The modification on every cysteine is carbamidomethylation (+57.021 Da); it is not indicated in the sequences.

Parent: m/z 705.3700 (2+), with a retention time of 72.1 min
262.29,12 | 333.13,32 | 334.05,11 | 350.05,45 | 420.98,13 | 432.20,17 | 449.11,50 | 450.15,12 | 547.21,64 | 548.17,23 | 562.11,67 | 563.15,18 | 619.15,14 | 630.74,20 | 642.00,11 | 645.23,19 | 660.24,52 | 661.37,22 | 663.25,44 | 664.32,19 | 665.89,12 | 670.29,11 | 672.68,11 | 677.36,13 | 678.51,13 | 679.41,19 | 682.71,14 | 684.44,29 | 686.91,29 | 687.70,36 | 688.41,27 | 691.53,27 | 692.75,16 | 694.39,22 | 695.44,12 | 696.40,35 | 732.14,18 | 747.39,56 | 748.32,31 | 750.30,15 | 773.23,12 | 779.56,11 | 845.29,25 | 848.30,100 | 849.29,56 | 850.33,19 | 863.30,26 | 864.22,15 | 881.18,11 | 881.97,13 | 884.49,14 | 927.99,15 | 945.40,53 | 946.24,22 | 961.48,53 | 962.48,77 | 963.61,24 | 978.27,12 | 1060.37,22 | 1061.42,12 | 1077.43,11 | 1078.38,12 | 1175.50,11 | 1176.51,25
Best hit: AYDVITSLDVWK
Confidence: 99%
Alternatives: none found
Formula: C66H100N14O20 | Precursor error: +1.1 ppm | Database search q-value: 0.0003 | Measured neutral mass: 1408.725 Da | Order taken from the database: A1-Y2, W11-K12
Annotated peaks: 333.13 (y2) | 350.05 (b3) | 432.20 (y3) | 449.11 (b4) | 450.15 (b4 M+1) | 547.21 (y4) | 548.17 (y4 M+1) | 562.11 (b5) | 563.15 (b5 M+1) | 645.23 (b6-H2O) | 660.24 (y5) | 661.37 (y5 M+1) | 663.25 (b6) | 664.32 (b6 M+1) | 696.40 (prec-H2O++) | 747.39 (y6) | 748.32 (y6 M+1) | 750.30 (b7) | 845.29 (b8-H2O) | 848.30 (y7) | 849.29 (y7 M+1) | 863.30 (b8) | 864.22 (b8 M+1) | 961.48 (y8) | 978.27 (b9) | 1077.43 (b10) | 1175.50 (y10)

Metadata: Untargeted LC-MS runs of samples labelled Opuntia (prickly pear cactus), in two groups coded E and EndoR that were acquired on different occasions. Proteolysis: trypsin. Fragmentation | CID. Expect fragment mass errors of up to 0.5 m/z.